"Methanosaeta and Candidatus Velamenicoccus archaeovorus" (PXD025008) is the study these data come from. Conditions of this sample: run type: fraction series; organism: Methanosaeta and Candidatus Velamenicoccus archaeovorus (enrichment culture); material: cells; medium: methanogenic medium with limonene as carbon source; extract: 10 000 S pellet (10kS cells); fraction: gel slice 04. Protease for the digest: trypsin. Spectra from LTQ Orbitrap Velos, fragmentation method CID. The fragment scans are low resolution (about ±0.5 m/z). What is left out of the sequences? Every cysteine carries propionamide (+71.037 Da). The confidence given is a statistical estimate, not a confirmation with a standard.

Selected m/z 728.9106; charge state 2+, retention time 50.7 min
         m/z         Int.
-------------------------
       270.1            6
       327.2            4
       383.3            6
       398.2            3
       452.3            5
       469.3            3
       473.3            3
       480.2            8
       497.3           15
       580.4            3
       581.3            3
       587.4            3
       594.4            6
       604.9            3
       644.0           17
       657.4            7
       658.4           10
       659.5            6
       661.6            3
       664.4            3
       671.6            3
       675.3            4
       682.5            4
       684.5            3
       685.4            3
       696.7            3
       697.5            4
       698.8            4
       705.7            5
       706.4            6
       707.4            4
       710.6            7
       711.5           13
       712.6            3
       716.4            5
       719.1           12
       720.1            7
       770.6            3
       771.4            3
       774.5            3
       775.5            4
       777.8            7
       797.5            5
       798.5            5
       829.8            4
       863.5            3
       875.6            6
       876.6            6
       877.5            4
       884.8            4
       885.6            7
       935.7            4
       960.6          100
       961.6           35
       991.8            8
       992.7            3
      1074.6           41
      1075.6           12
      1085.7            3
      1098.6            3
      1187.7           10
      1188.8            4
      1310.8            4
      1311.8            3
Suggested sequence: AVVLNPEFNNVIK [firm]
Precursor mass error: -1.3 ppm | Matched intensity: 58% | Measured neutral mass: 1455.807 Da | Order not shown by the fragments: A1-V2, E7-F8, V11-I12
What each peak is: 473.3 -> y4; 587.4 -> y5; 863.5 -> y7; 960.6 -> y8; 1074.6 -> y9; 1187.7 -> y10; 644.0 -> y11(2+); 270.1 -> b3; 383.3 -> b4; 497.3 -> b5; 594.4 -> b6; 1098.6 -> b10; 1310.8 -> b12; 716.4 -> y6-H2O; 706.4 -> b7-NH3; 469.3 -> a5; 707.4 -> b7-NH3 iso1; 961.6 -> y8 iso1; 1075.6 -> y9 iso1; 1188.8 -> y10 iso1; 1311.8 -> b12 iso1